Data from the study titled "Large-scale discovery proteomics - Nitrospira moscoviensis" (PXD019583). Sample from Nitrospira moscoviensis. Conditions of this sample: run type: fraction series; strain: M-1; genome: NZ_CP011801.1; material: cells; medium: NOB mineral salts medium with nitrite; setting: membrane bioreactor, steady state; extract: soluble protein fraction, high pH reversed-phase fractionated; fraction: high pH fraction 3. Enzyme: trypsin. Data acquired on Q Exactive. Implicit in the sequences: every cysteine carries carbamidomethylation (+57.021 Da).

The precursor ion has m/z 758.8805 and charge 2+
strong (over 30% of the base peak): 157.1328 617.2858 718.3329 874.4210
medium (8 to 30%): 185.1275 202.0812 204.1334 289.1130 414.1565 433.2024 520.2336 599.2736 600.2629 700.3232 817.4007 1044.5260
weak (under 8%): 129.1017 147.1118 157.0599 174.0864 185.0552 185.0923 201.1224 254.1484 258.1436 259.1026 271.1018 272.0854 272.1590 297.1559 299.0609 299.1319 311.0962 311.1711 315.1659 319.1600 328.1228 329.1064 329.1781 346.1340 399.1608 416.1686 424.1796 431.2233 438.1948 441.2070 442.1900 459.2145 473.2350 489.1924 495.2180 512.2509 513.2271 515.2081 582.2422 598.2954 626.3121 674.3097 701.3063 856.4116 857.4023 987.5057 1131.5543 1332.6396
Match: AISNSGLGVTPSNDGK
Est. probability: 0.99
PTMs: none; Elemental formula: C62H105N19O25; Error: -4.3 ppm; Matched intensity: 85%; Backbone bonds with an ion: 14 of 15; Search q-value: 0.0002
Matched peaks: 129.1017 is y1-H2O, 147.1118 is y1, 157.1328 is a2, 174.0864 is int. SN-CO, 185.0923 is int. PS, 185.1275 is b2, 201.1224 is int. IS, 202.0812 is int. SN, 204.1334 is y2, 254.1484 is b3-H2O, 258.1436 is int. SGL, 259.1026 is int. NSG, 271.1018 is int. SNS-H2O, 272.1590 is b3, 289.1130 is int. SNS, 297.1559 is int. ISN-H2O, 299.1319 is int. PSN, 315.1659 is int. ISN, 319.1600 is y3, 346.1340 is int. SNSG, 414.1565 is int. PSND, 433.2024 is y4, 473.2350 is b5, 513.2271 is b6-NH3, 520.2336 is y5, 599.2736 is y6-H2O, 600.2629 is y6-NH3, 617.2858 is y6, 626.3121 is b7-NH3, 700.3232 is y7-H2O, 701.3063 is y7-NH3, 718.3329 is y7, 817.4007 is y8, 856.4116 is y9-H2O, 857.4023 is y9-NH3, 874.4210 is y9, 987.5057 is y10, 1044.5260 is y11, 1131.5543 is y12, 1332.6396 is y14